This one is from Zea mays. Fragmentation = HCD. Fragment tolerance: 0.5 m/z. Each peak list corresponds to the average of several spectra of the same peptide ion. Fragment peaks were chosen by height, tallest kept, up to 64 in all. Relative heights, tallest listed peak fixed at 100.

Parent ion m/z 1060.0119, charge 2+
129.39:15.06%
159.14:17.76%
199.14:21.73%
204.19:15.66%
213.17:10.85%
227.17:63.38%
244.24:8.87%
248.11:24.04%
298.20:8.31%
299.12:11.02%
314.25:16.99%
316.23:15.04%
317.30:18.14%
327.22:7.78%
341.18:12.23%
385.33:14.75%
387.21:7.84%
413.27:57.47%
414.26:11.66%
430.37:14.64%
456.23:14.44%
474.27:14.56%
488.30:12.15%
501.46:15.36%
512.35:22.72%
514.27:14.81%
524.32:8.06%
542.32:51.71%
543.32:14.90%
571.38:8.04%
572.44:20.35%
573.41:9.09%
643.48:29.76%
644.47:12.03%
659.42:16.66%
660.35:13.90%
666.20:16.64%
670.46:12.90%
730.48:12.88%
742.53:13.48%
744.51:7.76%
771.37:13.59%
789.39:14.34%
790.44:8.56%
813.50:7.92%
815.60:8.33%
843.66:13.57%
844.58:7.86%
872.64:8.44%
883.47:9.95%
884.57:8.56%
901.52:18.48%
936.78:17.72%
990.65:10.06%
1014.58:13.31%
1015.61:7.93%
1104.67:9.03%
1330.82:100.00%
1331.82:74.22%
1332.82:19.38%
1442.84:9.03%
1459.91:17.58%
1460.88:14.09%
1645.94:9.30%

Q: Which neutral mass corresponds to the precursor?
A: It comes to 2118.009 Da, via (m/z − 1.00728) × 2.

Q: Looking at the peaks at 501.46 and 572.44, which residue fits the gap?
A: Measured gap 70.98 versus residue mass 71.04: a match to alanine (A).

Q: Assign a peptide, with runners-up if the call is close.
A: SC[+57.0215]PEWEPENFTVAAALLGK
Estimated confidence: almost certain, 99%

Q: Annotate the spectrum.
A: {"imm. W": 159.14, "y2": 204.19, "b2": 248.11, "y3": 317.30, "b3-H2O": 327.22, "y4-NH3 or y9-H2O++": 413.27, "y4": 430.37, "b4-H2O": 456.23, "b4": 474.27, "y5": 501.46, "y6": 572.44, "y6 M+1": 573.41, "y7": 643.48, "y7 M+1": 644.47, "b5": 660.35, "y13++": 666.20, "y14++": 730.48, "y8": 742.53, "b6-H2O": 771.37, "b6": 789.39, "b6 M+1": 790.44, "y9": 843.66, "y9 M+1": 844.58, "y17++": 936.78, "y10": 990.65, "y11": 1104.67, "y13": 1330.82, "y13 M+1": 1331.82, "y14-NH3": 1442.84, "y14": 1459.91, "y14 M+1": 1460.88, "y15": 1645.94}

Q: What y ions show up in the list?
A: y2, y3, y4, y5, y6, y7, y8, y9, y10, y11, y13, y14, y15 and y17.

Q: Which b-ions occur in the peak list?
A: b2, b4, b5 and b6.

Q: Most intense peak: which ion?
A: The ion at m/z 1330.82 is y13, corresponding to the last 13 residues (PENFTVAAALLGK), charge 1+.

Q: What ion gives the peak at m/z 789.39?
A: The identity of the m/z 789.39 peak is b6: the first 6 residues (SCPEWE), charge 1+.